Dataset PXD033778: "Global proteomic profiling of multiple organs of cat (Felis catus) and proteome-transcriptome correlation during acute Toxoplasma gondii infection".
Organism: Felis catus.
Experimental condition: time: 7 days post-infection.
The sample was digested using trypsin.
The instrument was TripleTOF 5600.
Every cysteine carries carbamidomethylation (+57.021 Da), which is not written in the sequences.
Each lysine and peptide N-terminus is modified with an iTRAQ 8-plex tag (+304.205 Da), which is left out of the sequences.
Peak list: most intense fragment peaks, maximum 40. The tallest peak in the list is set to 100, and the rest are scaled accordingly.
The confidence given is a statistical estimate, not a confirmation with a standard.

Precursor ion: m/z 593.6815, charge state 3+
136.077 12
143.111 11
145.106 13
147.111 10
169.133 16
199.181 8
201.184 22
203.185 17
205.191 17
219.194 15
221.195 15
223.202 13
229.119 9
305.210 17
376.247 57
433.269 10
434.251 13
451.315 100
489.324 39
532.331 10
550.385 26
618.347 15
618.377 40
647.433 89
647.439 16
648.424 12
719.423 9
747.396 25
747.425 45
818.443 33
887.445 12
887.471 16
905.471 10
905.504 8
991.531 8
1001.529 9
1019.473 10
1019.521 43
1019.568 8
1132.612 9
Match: ALEEASNLPVK (99%)
Modifications: only the fixed ones | Molecular formula: C65[13C]14H135N19[15N]2O24 | Error: -9.7 ppm | Intensity explained: 55% | Cleavages seen: 10 of 10 | Protein: Aminopeptidase (ENPEP, A0ABI7YXB6) | Position in protein: 517-527 | Species: Felis catus | Observed mass: 1778.023 Da | Order not shown by the fragments: none
Peak assignments: 451.315 is y1; 550.385 is y2; 647.439 is y3; 376.247 is b1; 489.324 is b2; 618.377 is b3; 747.425 is b4; 818.443 is b5; 905.504 is b6; 1019.521 is b7; 1132.612 is b8; 887.471 is b6-H2O; 1001.529 is b7-H2O; 719.423 is a4; 991.531 is a7; 305.210 is intact tag